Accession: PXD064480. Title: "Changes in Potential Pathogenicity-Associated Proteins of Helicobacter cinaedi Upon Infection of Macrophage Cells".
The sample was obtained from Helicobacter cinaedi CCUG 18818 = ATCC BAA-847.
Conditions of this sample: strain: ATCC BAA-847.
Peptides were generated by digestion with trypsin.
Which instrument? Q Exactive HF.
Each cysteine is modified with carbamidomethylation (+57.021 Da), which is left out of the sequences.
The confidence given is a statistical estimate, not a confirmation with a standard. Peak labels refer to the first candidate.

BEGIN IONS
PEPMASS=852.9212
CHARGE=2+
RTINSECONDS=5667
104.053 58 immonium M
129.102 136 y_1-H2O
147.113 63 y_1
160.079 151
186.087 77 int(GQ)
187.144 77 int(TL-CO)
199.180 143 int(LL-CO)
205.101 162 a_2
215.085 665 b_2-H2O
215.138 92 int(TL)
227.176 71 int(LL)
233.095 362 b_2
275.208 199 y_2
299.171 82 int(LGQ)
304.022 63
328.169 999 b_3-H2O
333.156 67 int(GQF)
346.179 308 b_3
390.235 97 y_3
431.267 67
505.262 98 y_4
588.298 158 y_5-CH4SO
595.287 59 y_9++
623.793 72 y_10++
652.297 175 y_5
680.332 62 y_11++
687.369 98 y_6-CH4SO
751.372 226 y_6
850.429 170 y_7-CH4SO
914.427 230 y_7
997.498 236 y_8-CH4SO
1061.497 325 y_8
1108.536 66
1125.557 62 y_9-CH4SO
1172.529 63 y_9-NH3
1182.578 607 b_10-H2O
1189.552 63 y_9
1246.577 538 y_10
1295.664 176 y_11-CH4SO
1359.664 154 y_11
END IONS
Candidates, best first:
  MTLLGQFYVM[Oxidation]DDKK: almost certain, 99%
Elemental formula: C76H121N17O23S2 | Calculated monoisotopic mass: 1703.8263 Da | Precursor mass error: +0.9 ppm | Bond coverage: 12 of 13 | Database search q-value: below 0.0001 | Protein: Elongation factor Ts (tsf, A0AAI8QG51) | Residues: 295-308 | Organism: Helicobacter cinaedi | Neutral mass: 1703.828 Da | Order not fixed by the main ion series: M1-T2